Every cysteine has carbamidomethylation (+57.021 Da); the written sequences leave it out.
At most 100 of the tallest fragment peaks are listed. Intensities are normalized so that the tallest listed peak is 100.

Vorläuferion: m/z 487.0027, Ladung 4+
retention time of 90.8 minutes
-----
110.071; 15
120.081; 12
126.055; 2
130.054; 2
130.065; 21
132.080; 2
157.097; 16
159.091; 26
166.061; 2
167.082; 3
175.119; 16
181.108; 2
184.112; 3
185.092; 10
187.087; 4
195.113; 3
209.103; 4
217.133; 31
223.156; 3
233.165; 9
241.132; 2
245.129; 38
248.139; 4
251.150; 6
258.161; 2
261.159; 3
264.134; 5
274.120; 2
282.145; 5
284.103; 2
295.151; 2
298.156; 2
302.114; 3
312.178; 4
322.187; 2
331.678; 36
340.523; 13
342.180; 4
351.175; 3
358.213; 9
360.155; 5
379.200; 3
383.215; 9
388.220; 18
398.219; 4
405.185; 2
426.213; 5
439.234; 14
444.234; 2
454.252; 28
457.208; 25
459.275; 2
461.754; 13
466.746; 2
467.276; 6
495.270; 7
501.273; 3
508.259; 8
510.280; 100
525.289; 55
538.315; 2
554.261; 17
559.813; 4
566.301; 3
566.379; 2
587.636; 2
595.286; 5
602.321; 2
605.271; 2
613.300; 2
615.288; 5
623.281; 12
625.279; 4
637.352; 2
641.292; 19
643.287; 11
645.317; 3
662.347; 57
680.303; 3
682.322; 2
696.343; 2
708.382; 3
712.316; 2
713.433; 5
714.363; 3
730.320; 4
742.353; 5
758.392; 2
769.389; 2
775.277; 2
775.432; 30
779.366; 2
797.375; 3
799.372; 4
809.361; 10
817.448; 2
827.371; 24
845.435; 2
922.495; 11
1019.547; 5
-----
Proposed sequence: SPPPFDWVPFLHAAAHR, probability 0.98
Modifications: none
Formula: C94H129N25O21
Theoretical neutral mass: 1943.9795 Da
Mass error: +1.1 ppm
Matched intensity: 85%
Backbone bonds with an ion: 14 of 16
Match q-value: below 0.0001
Protein: Transmembrane protein (TGME49_305810, S8G6T6)
Species: Toxoplasma gondii
Residues the ladder does not order: S1-P2, F5-D6
Ion assignments: {"175.119": "y(1)", "312.178": "y(2)", "383.215": "y(3)", "454.252": "y(4)", "525.289": "y(5)", "662.347": "y(6)", "331.678": "y(6)++", "775.432": "y(7)", "388.220": "y(7)++", "922.495": "y(8)", "461.754": "y(8)++", "1019.547": "y(9)", "510.280": "y(9)++", "340.523": "y(9)+++", "559.813": "y(10)++", "587.636": "y(15)+++", "185.092": "b(2)", "282.145": "b(3)", "379.200": "b(4)", "641.292": "b(6)", "827.371": "b(7)", "295.151": "y(2)-NH3", "645.317": "y(6)-NH3", "167.082": "b(2)-H2O", "264.134": "b(3)-H2O", "508.259": "b(5)-H2O", "623.281": "b(6)-H2O", "809.361": "b(7)-H2O", "157.097": "a(2)", "613.300": "a(6)", "799.372": "a(7)", "181.108": "HA-CO internal", "195.113": "PP internal", "209.103": "HA internal", "217.133": "PF-CO internal", "223.156": "LH-CO internal", "233.165": "FL-CO internal", "245.129": "PF internal", "251.150": "LH internal", "261.159": "FL internal", "274.120": "DW-CO internal", "302.114": "DW internal", "322.187": "LHA internal", "342.180": "PPF internal", "351.175": "HAAA internal", "358.213": "PFL internal", "360.155": "PFD internal", "398.219": "FLH internal", "439.234": "PPPF internal", "457.208": "PPFD internal", "495.270": "PFLH internal", "554.261": "PPPFD internal", "643.287": "PPFDW internal", "742.353": "PPFDWV internal", "110.071": "immonium H", "120.081": "immonium F", "159.091": "immonium W"}

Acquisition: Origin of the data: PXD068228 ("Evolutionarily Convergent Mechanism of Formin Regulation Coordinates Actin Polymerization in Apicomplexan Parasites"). The sample was sourced from Toxoplasma gondii ME49. The sample: strain: ME49; extract: in-gel tryptic digest. Protein cleavage by trypsin. Spectra from Orbitrap Eclipse.